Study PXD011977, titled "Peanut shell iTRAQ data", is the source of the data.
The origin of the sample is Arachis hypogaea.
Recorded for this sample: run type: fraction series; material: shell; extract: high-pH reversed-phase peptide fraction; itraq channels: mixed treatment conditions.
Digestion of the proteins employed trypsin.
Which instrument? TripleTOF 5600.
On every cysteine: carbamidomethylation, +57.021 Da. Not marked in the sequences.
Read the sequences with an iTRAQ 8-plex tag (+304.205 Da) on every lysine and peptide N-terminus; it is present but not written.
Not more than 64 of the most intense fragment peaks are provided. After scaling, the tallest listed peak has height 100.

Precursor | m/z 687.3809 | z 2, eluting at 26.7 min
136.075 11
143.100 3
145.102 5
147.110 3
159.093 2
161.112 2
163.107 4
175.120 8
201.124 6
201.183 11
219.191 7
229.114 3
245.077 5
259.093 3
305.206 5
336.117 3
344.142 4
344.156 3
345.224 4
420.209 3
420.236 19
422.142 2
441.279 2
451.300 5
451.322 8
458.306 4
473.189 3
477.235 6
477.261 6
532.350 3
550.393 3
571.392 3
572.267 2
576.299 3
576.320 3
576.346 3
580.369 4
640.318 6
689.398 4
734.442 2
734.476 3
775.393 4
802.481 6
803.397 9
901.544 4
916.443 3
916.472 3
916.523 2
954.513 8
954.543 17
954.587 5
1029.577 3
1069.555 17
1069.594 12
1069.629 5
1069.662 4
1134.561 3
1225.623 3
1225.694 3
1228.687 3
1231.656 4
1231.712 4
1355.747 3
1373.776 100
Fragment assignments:
175.12 y1
345.22 y3
458.31 y4
571.39 y5
734.44 y6
954.54 y8
420.24 b1
477.26 b2
640.32 b3
803.40 b4
916.47 b5
441.28 y4-NH3
775.39 a4
1373.78 p
136.08 immonium Y
Peptide call: DGYYIILGR
Certainty: almost certain
Modified residues: only the fixed ones
Formula: C57[13C]7H100N15[15N]O17
Theoretical neutral mass: 1372.7658 Da
Error: -13.5 ppm
Matched intensity: 48%
Bond coverage: 7 of 8
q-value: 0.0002
Order taken from the database: L7-G8